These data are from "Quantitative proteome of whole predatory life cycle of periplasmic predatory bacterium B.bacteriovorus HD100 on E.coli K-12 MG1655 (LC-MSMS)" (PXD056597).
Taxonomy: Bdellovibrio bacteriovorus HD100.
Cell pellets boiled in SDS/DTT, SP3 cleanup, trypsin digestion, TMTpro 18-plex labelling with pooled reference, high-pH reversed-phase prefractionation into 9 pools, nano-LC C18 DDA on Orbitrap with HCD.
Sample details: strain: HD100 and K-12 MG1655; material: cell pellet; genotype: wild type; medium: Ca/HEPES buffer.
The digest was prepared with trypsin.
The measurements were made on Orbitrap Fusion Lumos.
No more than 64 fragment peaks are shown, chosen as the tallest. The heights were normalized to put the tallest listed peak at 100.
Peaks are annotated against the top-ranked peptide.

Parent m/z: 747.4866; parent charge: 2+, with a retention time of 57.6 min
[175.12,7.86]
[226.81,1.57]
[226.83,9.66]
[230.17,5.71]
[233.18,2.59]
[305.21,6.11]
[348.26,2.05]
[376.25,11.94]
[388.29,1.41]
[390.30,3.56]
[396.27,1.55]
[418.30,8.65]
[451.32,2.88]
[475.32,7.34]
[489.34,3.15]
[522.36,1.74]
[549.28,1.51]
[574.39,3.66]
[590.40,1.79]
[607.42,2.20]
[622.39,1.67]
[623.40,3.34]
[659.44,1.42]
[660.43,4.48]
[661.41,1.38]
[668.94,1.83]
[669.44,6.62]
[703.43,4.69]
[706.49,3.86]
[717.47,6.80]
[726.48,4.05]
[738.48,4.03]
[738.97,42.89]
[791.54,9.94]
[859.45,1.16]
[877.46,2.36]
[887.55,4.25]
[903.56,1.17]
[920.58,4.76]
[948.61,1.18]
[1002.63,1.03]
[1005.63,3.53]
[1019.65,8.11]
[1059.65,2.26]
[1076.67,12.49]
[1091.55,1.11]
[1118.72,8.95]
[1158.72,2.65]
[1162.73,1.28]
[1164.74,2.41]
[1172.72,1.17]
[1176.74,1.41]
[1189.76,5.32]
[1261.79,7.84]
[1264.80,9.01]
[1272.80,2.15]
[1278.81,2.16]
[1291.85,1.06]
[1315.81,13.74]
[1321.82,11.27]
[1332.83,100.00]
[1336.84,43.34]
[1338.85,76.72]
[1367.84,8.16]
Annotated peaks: y1 at 175.12; y2 at 607.42; y3 at 706.49; y5 at 948.61; y6 at 1005.63; y7 at 1076.67; b1 at 418.30; b2 at 489.34; b4 at 659.44; b6 at 887.55; b7²⁺ at 660.43; y2-NH3 at 590.40; y7-NH3 at 1059.65; a1 at 390.30; precursor-H2O²⁺ at 738.48; precursor-NH3²⁺ at 738.97; tag ion at 305.21
What it could be:
* [+304.2071]-IAGLEVK[+304.2071]R [95%]
PTMs: a TMTpro tag on the N-terminus and a TMTpro tag on K7
Molecular formula: C55[13C]14H122N14[15N]4O17
Monoisotopic mass: 1492.9586 Da
Precursor error: +0.0 ppm
Intensity explained: 22%
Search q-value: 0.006
Precursor neutral mass: 1492.959 Da
Order not fixed by the main ion series: none
Looks chimeric with: [+304.2071]-AVVEALK[+304.2071]R (2+), giving b2 at 475.32; b3 at 574.39; b4 at 703.43; y4 at 791.54; y5 at 920.58; y6 at 1019.65; y7 at 1118.72